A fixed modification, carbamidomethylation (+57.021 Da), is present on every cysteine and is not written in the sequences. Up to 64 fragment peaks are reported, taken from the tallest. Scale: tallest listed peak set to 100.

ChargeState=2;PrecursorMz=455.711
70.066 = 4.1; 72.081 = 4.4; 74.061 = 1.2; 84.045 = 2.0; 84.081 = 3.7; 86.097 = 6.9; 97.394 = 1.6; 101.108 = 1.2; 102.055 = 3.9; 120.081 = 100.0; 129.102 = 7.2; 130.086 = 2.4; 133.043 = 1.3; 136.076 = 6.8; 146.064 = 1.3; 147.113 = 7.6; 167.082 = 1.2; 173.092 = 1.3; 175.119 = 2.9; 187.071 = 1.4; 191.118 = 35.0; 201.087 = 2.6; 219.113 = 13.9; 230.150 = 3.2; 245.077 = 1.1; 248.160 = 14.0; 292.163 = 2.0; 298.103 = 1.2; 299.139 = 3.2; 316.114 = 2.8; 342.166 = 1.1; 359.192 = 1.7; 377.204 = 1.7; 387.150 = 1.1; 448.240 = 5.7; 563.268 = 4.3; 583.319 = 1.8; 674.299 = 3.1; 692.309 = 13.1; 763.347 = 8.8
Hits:
#1 FAEDAETK, very high, 99%
Calculated monoisotopic mass: 909.4080 Da | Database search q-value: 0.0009 | Protein: Phosphoglycerate kinase (PLOB_00032916, A0ABN8NYX7) | Location: 290-297 | Protein's organism: Porites lobata | Order not shown by the fragments: none
Annotation: imm(T) = 74.06; imm(E-H2O) = 84.05; imm(K-NH3) = 84.08; imm(K) = 101.11; imm(E) = 102.06; imm(F) = 120.08; y1-H2O = 129.10; y1-NH3 = 130.09; y1 = 147.11; int(AE-CO) = 173.09; int(DA) = 187.07; a2 = 191.12; int(AE) = 201.09; b2 = 219.11; y2-H2O = 230.15; int(ED) = 245.08; y2 = 248.16; int(AED-H2O) = 298.10; int(AED) = 316.11; y3-H2O = 359.19; y3 = 377.20; int(AEDA) = 387.15; y4 = 448.24; y5 = 563.27; y6-H2O = 674.30; y6 = 692.31; y7 = 763.35

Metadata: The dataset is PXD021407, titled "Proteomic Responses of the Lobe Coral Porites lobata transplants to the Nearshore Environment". The sample derives from Porites lobata. Sample details: material: coral fragment; extract: host S9 post-mitochondrial protein fraction, tryptic digest. The digest was prepared with trypsin. Instrument = Q Exactive; fragmentation = HCD.